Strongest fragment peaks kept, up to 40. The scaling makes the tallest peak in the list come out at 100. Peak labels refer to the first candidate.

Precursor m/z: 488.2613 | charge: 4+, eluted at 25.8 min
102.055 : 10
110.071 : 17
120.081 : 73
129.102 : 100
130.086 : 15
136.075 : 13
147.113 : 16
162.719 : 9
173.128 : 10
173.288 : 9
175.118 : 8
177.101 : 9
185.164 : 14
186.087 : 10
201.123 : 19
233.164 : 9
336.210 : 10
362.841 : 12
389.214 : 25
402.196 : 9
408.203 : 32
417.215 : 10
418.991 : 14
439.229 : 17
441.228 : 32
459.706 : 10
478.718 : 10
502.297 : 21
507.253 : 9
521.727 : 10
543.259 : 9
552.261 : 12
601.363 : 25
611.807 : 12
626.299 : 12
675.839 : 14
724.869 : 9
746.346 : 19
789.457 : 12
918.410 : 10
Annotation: y1 +K 147.113; y3 +NQ 389.214; y4 +I 502.297; y5 +V 601.363; b7 2+ 402.196; b8 +D 918.410; b8 2+ 459.706; b10 2+ +KG 552.261; b13 2+ +FVV 724.869; y1-H2O 129.102; y1-NH3 130.086; b10-H2O 2+ 543.259; imm F 120.081
Match: RKVC(+57.02)GDSDKGFVVINQK - high, 90%
Molecular formula: C83H140N26O26S; Theoretical neutral mass: 1949.0153 Da; Precursor mass error: +0.4 ppm; Share of listed intensity explained: 48%; Bond coverage: 7 of 16; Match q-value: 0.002; From protein: T-complex protein 1 subunit zeta (CCT6A, P40227); Protein positions: 279-295

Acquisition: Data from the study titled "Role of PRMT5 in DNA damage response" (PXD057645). The sample material stems from Homo sapiens. The enzyme used for digestion was trypsin. Measured on Orbitrap Exploris 240 (HCD).